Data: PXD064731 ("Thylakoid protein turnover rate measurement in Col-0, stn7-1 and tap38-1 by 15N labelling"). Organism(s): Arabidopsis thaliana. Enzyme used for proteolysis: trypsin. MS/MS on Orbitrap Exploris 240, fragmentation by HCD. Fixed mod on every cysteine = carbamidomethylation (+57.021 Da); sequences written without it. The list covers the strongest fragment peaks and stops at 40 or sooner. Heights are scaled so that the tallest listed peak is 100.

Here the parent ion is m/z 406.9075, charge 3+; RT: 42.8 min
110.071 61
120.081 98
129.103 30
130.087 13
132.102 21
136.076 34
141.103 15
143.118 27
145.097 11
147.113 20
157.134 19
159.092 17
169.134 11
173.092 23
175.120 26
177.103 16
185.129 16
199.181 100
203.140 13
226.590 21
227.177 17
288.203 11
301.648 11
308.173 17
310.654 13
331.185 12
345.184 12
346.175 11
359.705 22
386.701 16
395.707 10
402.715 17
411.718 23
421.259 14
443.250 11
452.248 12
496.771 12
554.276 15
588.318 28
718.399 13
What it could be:
1. LLAVHIMHTAL (prob. 60%)
Neutral mass: 1217.701 Da
Peak assignments:
110.071 61 immonium H
120.081 98 ?
129.103 30 ?
130.087 13 ?
132.102 21 y1
136.076 34 ?
141.103 15 ?
143.118 27 ?
145.097 11 ?
147.113 20 ?
157.134 19 ?
159.092 17 ?
169.134 11 ?
173.092 23 ?
175.120 26 ?
177.103 16 ?
185.129 16 y2-H2O
199.181 100 a2
203.140 13 y2
226.590 21 ?
227.177 17 b2
288.203 11 ?
301.648 11 ?
308.173 17 int(AVH)
310.654 13 ?
331.185 12 ?
345.184 12 ?
346.175 11 ?
359.705 22 ?
386.701 16 ?
395.707 10 ?
402.715 17 y7-H2O²⁺
411.718 23 y7²⁺
421.259 14 int(LAVH)
443.250 11 ?
452.248 12 y8-H2O²⁺
496.771 12 y9²⁺
554.276 15 y5-H2O
588.318 28 ?
718.399 13 ?